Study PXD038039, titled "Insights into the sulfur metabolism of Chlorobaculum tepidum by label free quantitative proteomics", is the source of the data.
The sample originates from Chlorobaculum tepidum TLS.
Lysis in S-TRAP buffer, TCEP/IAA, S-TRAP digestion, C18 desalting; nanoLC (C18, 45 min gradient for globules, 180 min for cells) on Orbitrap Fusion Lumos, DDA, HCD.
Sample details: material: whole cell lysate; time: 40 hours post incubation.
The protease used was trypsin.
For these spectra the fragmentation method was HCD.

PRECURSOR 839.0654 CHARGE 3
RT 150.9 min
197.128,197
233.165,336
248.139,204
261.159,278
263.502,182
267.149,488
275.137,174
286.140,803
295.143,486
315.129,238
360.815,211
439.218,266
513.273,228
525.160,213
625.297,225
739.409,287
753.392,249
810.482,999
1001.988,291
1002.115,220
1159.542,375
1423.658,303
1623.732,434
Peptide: VADAQFFLAETYYNEKWYEK, probability 90%
Mods: none
Chemical formula: C120H163N25O35
Theoretical neutral mass: 2514.1743 Da
Matched intensity: 38%
Organism: Chlorobaculum tepidum
Order taken from the database: V1-D3, A4-L8, A9-E10, T11-Y12, Y13-E15, Y18-K20
Explained peaks: b3 at 286.140; int. DAQ at 315.129; y3 at 439.218; y4 at 625.297; y5 at 753.392; y8 at 1159.542; y10 at 1423.658; y12 at 1623.732